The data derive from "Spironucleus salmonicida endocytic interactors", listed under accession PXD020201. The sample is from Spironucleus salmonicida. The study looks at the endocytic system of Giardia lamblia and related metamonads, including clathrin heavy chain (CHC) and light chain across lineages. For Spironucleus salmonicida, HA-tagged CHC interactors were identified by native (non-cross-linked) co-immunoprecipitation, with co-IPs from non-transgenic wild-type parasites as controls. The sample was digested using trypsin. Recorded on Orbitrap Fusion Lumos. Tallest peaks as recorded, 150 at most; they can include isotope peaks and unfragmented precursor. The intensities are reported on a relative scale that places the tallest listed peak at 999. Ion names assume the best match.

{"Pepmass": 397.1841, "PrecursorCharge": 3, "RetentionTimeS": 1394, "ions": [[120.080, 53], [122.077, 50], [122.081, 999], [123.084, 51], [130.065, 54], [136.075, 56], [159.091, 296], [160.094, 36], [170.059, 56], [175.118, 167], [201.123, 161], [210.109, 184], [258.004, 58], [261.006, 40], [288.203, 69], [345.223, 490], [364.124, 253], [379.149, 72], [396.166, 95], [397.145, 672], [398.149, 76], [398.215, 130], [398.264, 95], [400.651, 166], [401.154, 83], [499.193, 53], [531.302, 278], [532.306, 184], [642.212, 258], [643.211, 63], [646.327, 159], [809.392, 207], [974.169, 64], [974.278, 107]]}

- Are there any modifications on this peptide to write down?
  No reportable modification.

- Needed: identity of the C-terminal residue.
  Arginine [R].

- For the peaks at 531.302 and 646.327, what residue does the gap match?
  Gap 115.025: aspartate (D), residue mass 115.027.

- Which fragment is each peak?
  175.12: y1 +R, 288.20: y2 +L, 345.22: y3 +G, 531.30: y4 +W, 646.33: y5 +D, 809.39: y6 +Y, 364.12: b3-NH3, 642.21: b5-NH3, 136.08: Y immonium, 159.09: W immonium, 160.09: W immonium isotope, 532.31: y4 isotope, 643.21: b5-NH3 isotope

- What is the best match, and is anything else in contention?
  QDHYDWGLR, very strong, 99%